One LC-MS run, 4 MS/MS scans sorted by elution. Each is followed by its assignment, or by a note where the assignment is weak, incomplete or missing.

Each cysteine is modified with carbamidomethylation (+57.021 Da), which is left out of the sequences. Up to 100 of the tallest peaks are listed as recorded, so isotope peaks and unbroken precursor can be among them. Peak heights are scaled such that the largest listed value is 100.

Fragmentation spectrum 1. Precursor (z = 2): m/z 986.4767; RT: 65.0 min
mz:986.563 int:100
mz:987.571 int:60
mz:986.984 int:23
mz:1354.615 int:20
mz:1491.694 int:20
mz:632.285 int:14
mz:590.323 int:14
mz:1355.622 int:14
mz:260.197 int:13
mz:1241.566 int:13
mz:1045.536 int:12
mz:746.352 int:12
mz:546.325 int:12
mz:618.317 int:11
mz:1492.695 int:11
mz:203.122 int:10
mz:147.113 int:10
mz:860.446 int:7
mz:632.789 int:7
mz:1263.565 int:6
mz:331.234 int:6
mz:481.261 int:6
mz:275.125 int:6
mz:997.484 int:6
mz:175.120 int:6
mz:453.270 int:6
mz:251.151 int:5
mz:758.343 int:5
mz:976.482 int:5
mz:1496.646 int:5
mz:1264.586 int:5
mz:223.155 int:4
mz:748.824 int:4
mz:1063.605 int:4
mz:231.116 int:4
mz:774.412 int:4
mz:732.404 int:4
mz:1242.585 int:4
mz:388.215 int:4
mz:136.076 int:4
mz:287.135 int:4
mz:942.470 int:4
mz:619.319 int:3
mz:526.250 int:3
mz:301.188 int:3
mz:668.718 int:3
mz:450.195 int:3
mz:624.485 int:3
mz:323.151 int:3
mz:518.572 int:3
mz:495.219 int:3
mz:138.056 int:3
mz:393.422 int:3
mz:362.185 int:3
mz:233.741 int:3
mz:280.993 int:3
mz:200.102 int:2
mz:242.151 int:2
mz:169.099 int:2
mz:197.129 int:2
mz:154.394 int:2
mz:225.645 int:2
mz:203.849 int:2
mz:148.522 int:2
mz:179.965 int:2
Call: MVIHHLEDCQYSQALK [99%]
Mods: only the fixed ones
Theoretical neutral mass: 1970.9343 Da
Matched intensity: 38%
Bonds covered: 10 of 15
Order not shown by the fragments: M1-V2, I3-H4, L6-E7, C9-Q10, S12-Q13
What each peak is:
ion	m/z
immonium Y	136.076
y1	147.113
internal QA	200.102
a2	203.122
internal IH-CO	223.155
b2	231.116
internal IH	251.151
y2	260.197
internal HH	275.125
internal SQA	287.135
y3	331.234
b4	481.261
internal HLED	495.219
y5	546.325
a5	590.323
b5	618.317
b5 isotope	619.319
b10^2	632.285
b10^2 isotope	632.789
y12^2	746.352
b12-NH3^2	748.824
b7	860.446
y8	997.484
b10	1263.565
y12	1491.694
y12 isotope	1492.695
b12-NH3	1496.646

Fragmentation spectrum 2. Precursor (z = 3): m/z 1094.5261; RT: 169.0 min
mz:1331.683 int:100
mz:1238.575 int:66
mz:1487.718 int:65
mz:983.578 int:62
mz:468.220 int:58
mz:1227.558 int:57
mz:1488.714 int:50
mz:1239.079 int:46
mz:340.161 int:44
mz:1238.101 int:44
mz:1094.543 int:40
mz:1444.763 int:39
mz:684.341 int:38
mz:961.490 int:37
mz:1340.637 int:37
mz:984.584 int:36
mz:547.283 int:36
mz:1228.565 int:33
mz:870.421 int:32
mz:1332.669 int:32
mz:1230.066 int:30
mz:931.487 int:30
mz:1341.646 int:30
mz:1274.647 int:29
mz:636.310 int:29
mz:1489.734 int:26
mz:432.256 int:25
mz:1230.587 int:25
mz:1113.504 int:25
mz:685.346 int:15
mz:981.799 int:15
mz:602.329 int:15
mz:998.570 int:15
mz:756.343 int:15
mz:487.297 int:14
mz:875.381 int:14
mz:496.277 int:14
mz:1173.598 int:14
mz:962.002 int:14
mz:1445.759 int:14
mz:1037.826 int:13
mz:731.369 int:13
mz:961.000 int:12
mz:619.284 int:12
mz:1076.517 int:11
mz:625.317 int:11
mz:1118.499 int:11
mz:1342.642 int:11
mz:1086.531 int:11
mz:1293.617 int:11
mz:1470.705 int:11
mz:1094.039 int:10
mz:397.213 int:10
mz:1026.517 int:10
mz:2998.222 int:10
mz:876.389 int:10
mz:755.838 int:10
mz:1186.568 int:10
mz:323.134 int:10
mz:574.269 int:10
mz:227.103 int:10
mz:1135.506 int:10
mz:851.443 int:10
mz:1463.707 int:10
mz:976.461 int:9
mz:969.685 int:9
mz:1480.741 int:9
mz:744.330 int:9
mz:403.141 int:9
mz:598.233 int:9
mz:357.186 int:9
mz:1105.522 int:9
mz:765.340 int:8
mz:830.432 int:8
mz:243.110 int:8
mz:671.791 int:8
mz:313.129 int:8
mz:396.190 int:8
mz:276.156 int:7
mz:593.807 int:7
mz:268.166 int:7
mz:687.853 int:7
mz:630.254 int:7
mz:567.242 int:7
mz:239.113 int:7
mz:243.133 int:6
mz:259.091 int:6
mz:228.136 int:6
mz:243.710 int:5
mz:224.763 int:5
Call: AVPAPNQQPEVFCN[Deamidated]QIFINNEWHDAVSR [50%] or AVPAPNQQPEVFCNQ[Deamidated]IFINNEWHDAVSR [25%] or AVPAPNQQPEVFCNQIFINNEWHDAVSR with an M+1 precursor [15%]
What each peak is, assuming the first:
ion	m/z
b3	268.166
internal PNQ	340.161
y4	432.256
internal PNQQ	468.220
y5	547.283
internal PAPNQQ	636.310
y6	684.341
y6 isotope	685.346
y7	870.421
y9	1113.504
y10	1227.558
y10 isotope	1228.565
y20-NH3^2	1230.066
y20^2	1238.575
y20^2 isotope	1239.079
y11	1340.637
y11 isotope	1341.646
y11 2nd isotope	1342.642
y12	1487.718
y12 isotope	1488.714

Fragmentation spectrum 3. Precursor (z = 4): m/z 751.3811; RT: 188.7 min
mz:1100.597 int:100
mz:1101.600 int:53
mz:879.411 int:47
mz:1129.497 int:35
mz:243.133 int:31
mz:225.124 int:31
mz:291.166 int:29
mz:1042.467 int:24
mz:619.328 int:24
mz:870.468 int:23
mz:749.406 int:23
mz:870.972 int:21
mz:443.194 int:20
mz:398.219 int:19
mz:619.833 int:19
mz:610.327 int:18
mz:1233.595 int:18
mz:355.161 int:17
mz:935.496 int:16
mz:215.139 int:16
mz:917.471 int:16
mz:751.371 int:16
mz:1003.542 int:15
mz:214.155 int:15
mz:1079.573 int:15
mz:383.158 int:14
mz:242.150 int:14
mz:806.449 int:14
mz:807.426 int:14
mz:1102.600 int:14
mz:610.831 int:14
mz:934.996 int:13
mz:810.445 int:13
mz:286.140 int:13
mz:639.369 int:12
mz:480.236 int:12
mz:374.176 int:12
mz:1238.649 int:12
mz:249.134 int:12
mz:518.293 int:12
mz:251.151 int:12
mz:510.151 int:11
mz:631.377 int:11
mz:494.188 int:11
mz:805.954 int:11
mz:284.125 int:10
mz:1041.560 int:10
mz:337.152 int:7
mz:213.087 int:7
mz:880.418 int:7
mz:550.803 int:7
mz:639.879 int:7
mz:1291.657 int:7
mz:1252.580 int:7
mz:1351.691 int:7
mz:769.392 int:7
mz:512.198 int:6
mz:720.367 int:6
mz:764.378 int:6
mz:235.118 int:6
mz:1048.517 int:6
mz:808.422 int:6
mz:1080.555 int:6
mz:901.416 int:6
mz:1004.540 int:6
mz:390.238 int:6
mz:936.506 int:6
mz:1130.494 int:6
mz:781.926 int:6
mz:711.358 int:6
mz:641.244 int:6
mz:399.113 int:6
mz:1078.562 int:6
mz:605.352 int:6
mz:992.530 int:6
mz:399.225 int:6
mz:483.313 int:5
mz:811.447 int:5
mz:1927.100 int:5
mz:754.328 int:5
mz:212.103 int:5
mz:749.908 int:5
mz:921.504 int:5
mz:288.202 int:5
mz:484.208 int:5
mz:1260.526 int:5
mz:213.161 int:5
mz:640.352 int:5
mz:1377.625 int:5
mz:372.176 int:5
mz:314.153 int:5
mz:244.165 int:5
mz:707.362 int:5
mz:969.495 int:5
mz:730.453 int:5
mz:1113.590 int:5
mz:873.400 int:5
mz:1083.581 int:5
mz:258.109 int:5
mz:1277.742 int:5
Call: SDYVGGRNGDLEEIFLHPGESVIQVSGK [90%]
Mods: none
Theoretical neutral mass: 3001.4781 Da
Matched intensity: 42%
Bonds covered: 12 of 27
Order not shown by the fragments: S1-L11, F15-L16, G19-S21, S26-K28
What each peak is:
ion	m/z
internal PGE	284.125
internal GDL	286.140
y3	291.166
internal LEE	372.176
y4	390.238
internal FLH	398.219
internal FLH isotope	399.225
y5	518.293
y11^2	550.803
y12-H2O^2	610.327
y12-H2O^2 isotope	610.831
y12^2	619.328
y12^2 isotope	619.833
y6	631.377
y7	730.453
y14^2	749.406
y14^2 isotope	749.908
y15^2	805.954
y15^2 isotope	806.449
y16^2	870.468
y16^2 isotope	870.972
y17^2	934.996
y17^2 isotope	935.496
y10	1003.542
y10 isotope	1004.540
y11-NH3	1083.581
y11	1100.597
y11 isotope	1101.600
y11 2nd isotope	1102.600

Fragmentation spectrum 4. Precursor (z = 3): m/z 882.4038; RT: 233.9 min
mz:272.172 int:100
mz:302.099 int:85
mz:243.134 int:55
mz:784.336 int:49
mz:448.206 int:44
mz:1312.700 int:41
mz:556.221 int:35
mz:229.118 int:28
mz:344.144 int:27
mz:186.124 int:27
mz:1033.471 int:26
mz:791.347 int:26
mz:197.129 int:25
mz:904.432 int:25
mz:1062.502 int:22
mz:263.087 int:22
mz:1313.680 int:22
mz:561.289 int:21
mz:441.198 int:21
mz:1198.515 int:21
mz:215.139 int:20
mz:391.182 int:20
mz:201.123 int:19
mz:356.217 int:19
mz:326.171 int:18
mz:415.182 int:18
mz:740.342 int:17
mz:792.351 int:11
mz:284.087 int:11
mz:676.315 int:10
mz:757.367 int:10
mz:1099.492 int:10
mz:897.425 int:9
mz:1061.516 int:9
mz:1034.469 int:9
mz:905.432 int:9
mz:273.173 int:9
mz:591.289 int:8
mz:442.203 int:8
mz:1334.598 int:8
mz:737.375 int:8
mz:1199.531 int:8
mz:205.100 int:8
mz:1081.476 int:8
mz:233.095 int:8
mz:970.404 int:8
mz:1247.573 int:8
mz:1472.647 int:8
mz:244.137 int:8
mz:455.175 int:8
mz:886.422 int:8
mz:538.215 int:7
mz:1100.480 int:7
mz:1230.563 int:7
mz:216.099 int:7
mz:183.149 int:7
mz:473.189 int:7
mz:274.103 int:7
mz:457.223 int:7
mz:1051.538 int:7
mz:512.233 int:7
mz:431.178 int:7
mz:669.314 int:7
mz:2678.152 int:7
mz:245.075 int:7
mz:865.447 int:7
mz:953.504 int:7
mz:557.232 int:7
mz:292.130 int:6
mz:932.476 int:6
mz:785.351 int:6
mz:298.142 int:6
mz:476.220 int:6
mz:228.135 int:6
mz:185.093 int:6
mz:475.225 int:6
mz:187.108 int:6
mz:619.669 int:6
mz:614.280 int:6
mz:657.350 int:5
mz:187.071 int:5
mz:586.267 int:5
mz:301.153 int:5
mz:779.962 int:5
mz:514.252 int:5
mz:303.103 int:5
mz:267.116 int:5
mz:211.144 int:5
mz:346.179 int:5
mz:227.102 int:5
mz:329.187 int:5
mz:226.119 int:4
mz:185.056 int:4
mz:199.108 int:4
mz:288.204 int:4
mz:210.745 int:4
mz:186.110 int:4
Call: DGELPVEDDIDLSDVELDDLGKDE [99%]
Mods: none
Theoretical neutral mass: 2644.1763 Da
Matched intensity: 40%
Bonds covered: 16 of 23
Order not shown by the fragments: D1-E3, V6-E7, I10-D11, D14-V15, D23-E24
What each peak is:
ion	m/z
y2-H2O	245.075
y2	263.087
a3	274.103
b3-H2O	284.087
internal GKD	301.153
b3	302.099
b3 isotope	303.103
internal PVE	326.171
internal VED	344.144
y3	391.182
b4	415.182
y4-NH3	431.178
internal PVED	441.198
internal PVED isotope	442.203
y4	448.206
internal EDDI	473.189
b5	512.233
y5	561.289
internal PVEDDI	669.314
y6	676.315
b7	740.342
y7	791.347
y7 isotope	792.351
y8-H2O	886.422
y8	904.432
y8 isotope	905.432
b9	970.404
y9	1033.471
y9 isotope	1034.469
b11	1198.515
y11	1247.573
y12	1334.598

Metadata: Origin (species): Homo sapiens. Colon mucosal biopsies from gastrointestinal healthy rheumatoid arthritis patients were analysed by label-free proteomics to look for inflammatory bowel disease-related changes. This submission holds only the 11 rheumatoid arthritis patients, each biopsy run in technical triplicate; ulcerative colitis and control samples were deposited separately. Recorded for this sample: material: colon mucosa biopsy; clinical group: rheumatoid arthritis, gastrointestinal healthy; method: label-free LC-MS/MS, Q Exactive Plus, positive DDA. Fragmentation mode: HCD.